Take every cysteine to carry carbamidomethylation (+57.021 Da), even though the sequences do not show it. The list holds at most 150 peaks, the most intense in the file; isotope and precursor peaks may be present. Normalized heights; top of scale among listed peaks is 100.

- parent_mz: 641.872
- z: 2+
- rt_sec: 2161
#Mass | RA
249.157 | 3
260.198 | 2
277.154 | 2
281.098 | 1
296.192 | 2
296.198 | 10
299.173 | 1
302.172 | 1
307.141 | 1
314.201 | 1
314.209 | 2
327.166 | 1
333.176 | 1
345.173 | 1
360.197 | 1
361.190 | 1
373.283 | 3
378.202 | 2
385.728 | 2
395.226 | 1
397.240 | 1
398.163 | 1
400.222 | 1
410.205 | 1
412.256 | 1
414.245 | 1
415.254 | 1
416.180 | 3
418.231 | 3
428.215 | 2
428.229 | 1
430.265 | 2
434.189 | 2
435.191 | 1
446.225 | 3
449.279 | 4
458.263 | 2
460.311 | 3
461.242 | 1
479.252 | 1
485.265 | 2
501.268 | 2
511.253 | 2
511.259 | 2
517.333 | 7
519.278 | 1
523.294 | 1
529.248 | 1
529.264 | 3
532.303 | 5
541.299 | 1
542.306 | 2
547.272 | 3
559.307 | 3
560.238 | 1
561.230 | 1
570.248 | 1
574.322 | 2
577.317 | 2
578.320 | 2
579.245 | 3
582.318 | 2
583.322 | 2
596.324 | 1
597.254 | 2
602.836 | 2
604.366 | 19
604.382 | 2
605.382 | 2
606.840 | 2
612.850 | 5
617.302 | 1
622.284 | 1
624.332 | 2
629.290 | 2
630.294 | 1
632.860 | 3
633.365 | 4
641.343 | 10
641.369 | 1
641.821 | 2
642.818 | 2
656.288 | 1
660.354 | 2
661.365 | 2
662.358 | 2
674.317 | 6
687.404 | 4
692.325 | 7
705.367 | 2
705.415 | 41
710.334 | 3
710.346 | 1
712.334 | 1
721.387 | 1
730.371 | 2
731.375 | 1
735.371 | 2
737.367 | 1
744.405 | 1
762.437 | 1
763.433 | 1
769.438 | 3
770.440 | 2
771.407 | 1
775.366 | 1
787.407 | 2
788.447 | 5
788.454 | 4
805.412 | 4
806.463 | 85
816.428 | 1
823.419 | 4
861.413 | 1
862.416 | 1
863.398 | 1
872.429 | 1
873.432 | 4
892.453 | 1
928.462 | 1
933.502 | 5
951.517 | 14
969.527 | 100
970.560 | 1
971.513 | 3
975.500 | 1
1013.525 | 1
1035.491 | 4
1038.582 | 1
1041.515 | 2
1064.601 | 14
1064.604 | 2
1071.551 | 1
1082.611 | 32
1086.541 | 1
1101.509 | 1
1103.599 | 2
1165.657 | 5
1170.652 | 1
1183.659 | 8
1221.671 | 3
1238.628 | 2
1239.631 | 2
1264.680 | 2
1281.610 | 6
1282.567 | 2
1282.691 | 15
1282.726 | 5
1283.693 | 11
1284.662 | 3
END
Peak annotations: {"969.527": "y9", "806.463": "y8", "705.415": "y7", "1082.611": "y10", "604.366": "y6", "1064.601": "y10-H2O", "951.517": "y9-H2O", "296.198": "b3-H2O", "1183.659": "y11", "517.333": "y5", "1165.657": "y11-H2O", "1282.726": "precursor", "687.404": "y7-H2O", "788.454": "y8-H2O", "823.419": "b8", "805.412": "b8-H2O", "460.311": "y4", "373.283": "y3", "632.860": "precursor-H2O(2+)", "260.198": "y2", "314.209": "b3", "378.202": "internal TIY", "485.265": "y9(2+)", "277.154": "internal IY", "395.226": "y8-NH3(2+)", "479.252": "internal TIYT"}
Likeliest peptide: VTIYTTSGSIIK
Conf.: 99%
PTMs: none
Elemental formula: C58H99N13O19
Theoretical neutral mass: 1281.7180 Da
Intensity explained: 58%
Order taken from the database: I11-K12

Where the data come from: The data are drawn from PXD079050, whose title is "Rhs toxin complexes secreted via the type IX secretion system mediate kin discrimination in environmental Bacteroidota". Organism: Chryseobacterium nematophagum. Experimental condition: material: culture supernatant (secreted proteins); time: overnight culture; extract: TCA precipitation. Protease: trypsin. Run on timsTOF HT.